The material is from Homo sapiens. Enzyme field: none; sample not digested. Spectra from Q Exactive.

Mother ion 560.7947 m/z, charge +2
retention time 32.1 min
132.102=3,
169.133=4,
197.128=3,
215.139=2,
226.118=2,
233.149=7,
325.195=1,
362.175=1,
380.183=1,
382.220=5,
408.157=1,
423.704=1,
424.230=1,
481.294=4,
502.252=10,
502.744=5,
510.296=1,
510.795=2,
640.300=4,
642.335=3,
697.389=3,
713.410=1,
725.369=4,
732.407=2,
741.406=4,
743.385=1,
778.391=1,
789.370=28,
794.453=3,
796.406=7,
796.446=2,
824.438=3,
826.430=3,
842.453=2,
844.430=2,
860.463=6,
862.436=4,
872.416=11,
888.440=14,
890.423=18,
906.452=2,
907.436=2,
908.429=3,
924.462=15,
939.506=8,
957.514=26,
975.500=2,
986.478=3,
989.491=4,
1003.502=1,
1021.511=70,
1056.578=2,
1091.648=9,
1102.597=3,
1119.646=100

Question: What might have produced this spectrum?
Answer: VPQRPYM(ox)TL, secure

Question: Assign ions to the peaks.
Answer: {"y8": 1021.51, "internal PQRPYM(ox)": 789.37, "y8-CH4SO": 957.51, "y7": 924.46, "b7": 888.44, "y8-H2O++": 502.25, "y2": 233.15, "y6": 796.41, "y7-CH4SO": 860.46, "internal PQR": 382.22, "y8-NH3++": 502.74, "a2": 169.13, "b8": 989.49, "b4": 481.29, "b6": 741.41, "y5": 640.30, "internal PQRPY": 642.34, "b7-CH4SO": 824.44, "y1": 132.10, "b2": 197.13, "y6-CH4SO": 732.41, "y2-H2O": 215.14, "y7-NH3": 907.44, "y7-H2O": 906.45, "y3": 380.18, "a6": 713.41, "internal PYM(ox)": 408.16, "y6-H2O": 778.39, "y8-H2O": 1003.50, "y3-H2O": 362.18}

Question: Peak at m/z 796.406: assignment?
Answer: Assignment for m/z 796.406: y6, i.e. the last 6 residues (RPYMTL), charge 1+.